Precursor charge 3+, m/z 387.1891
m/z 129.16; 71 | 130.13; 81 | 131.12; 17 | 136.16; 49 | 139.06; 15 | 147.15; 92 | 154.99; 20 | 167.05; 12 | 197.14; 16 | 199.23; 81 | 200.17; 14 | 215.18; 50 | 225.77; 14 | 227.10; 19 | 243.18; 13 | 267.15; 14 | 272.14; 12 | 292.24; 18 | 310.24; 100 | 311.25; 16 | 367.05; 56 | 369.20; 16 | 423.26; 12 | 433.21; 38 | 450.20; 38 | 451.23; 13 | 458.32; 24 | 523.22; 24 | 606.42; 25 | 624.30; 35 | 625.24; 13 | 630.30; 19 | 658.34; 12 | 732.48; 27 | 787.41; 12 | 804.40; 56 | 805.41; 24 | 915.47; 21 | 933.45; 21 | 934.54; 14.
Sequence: EENIHSRM[Oxidation]K (prob. 0.55)
Fragment ions: y1-H2O at 129.16, b2^2+ or y1-NH3 at 130.13, y1 at 147.15, y3^2+ or y5^3+ at 225.77, y3 at 450.20, y6 at 787.41

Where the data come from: The biological material was derived from Homo sapiens. Recorded for this sample: strain: HEK293T; material: cells; treatment: tandem affinity purification with SFB-TLK1 bait; extract: streptavidin and S-protein affinity purified complexes. Digest: trypsin. Instrument: Orbitrap Fusion Lumos. Fragment masses are of low resolution, good to about 0.5 m/z.